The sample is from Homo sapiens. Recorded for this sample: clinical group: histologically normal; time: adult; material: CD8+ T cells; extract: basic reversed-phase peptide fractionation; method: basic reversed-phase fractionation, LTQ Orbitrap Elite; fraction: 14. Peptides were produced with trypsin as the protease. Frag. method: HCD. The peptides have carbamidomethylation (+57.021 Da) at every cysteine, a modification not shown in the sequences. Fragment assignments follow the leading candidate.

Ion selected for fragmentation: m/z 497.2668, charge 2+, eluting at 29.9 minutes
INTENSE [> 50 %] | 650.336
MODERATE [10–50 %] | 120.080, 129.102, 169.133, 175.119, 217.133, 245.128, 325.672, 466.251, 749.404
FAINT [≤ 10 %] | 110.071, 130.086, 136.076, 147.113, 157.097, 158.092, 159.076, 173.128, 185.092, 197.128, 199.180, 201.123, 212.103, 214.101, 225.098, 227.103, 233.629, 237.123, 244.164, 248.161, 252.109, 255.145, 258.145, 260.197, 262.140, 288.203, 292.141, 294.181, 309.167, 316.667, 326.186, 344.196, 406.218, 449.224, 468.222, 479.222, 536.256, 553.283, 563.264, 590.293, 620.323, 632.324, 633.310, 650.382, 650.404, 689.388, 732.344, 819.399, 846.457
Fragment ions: 175.119 is y1, 466.251 is y4, 233.629 is y4++, 553.283 is y5, 650.336 is y6, 325.672 is y6++, 749.404 is y7, 846.457 is y8, 245.128 is b2, 344.196 is b3, 158.092 is y1-NH3, 449.224 is y4-NH3, 536.256 is y5-NH3, 632.324 is y6-H2O, 633.310 is y6-NH3, 316.667 is y6-H2O++, 326.186 is b3-H2O, 217.133 is a2, 157.097 is int(PS-CO), 169.133 is int(PV-CO), 185.092 is int(PS), 197.128 is int(PV), 292.141 is int(PGH), 294.181 is int(PVP), 110.071 is H immonium, 120.080 is F immonium
Leading candidate: FPVPSPGHR (confidence 99%)
Modifications: none | Elemental formula: C46H68N14O11 | Protein match: WAS/WASL-interacting protein family member 1 (WIPF1, O43516) | Observed mass: 992.519 Da | Stretches of unproven order: P6-H8